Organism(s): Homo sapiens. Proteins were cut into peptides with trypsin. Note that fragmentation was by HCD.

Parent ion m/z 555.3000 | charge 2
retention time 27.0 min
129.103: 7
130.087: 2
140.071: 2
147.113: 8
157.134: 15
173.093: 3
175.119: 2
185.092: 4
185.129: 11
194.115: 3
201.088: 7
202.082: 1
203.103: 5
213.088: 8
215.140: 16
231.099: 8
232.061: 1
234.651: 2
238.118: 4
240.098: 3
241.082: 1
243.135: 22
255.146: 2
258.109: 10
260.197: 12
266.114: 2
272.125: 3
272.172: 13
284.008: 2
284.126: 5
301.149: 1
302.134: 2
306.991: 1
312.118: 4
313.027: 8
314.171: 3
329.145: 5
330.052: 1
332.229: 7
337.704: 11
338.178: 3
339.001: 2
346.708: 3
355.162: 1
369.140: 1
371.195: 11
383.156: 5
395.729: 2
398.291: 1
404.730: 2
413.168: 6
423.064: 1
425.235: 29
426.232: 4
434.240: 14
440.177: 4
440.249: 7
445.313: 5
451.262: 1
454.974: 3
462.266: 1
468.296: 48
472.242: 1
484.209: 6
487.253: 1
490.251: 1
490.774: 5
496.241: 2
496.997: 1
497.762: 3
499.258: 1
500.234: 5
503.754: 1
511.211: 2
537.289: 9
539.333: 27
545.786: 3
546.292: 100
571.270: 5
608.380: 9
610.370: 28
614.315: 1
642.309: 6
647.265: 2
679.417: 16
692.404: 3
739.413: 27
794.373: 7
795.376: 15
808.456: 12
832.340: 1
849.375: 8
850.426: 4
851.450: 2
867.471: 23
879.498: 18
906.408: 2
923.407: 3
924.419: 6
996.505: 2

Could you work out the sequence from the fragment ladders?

The precursor is at m/z 555.3000, its charge is 2+, and its neutral mass is 1108.585 Da.

The y series is read from the C-terminus and starts from water plus a proton (19.018):
y1 175.119: +156.101 = R
y2 272.172: +97.053 = P
y4 468.296: +196.124 = maybe P + V; order not shown
y5 539.333: +71.037 = A
y6 610.370: +71.037 = A
y7 739.413: +129.043 = E
y8 867.471: +128.058 = Q
End of the y ladder to MH+: 242.12 = maybe E + L/I, or K + N; order not shown

Start at 1.007 (a proton) and follow the b series from the N-terminus:
b2 243.135: +242.128 = maybe E + L/I, or K + N; order not shown
b3 371.195: +128.060 = Q
b4 500.234: +129.039 = E
b5 571.270: +71.036 = A
b6 642.309: +71.039 = A

That gives <242.128>QEAA<196.124>PR; these steps do not settle the rest.

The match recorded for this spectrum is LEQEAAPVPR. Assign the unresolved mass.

The gap of 242.128 is LE, calculated 242.127.
The gap of 196.124 is PV, calculated 196.121.
Total: 1108.588 Da calculated, 1108.585 Da from the precursor.

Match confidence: 0.90
Peak assignments: [(175.119, "y1+"), (272.172, "y2+"), (468.296, "y4+"), (539.333, "y5+"), (610.370, "y6+"), (739.413, "y7+"), (867.471, "y8+"), (434.240, "y8++"), (243.135, "b2+"), (371.195, "b3+"), (500.234, "b4+"), (571.270, "b5+"), (642.309, "b6+"), (255.146, "y2-NH3+"), (425.235, "y8-H2O++"), (490.251, "y9-NH3++"), (215.140, "a2+"), (472.242, "a4+"), (614.315, "a6+"), (546.292, "precursor-H2O++"), (173.093, "internal-EA-CO"), (201.088, "internal-EA"), (240.098, "internal-EQ-H2O"), (258.109, "internal-EQ"), (272.125, "internal-EAA"), (329.145, "internal-QEA")]
Probably mixed in: ETAEAYLGKK (2+, m/z 555.30): y1+ 147.113, b2+ 231.099, b3+ 302.134, y3+ 332.229, y4+ 445.313, y5+ 608.380, y6+ 679.417, y7+ 808.456, y8+ 879.498